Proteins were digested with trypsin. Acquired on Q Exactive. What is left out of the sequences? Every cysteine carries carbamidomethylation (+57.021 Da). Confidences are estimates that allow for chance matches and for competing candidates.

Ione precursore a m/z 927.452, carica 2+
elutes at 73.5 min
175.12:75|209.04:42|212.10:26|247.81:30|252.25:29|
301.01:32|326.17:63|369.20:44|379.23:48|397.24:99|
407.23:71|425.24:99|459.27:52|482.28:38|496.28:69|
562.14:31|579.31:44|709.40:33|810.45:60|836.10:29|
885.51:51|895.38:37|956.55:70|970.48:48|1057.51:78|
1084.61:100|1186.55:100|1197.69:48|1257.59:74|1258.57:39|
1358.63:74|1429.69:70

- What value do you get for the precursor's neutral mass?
  (m/z − 1.00728) × 2 = 1852.889 Da.

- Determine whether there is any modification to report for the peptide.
  Yes. Present: cyclisation to pyroglutamate on the N-terminus.

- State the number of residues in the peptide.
  Length: 18 residues.

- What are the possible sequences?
  [Gln->pyro-Glu]-QLTVATAESCTGGLIGHR - very likely, 90%

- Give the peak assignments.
  175.12: y1+, 326.17: b3+, 369.20: y3+, 397.24: a4+, 407.23: b4-H2O+, 425.24: b4+, 482.28: y4+, 496.28: b5+, 579.31: b6-H2O+, 709.40: y7+, 810.45: y8+, 970.48: y9+, 1057.51: y10+, 1186.55: y11+, 1257.59: y12+, 1358.63: y13+, 1429.69: y14+

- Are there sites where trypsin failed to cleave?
  Zero missed sites.

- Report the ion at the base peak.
  Ion y11+ is the peak at m/z 1186.55: the last 11 residues (ESCTGGLIGHR), charge 1+.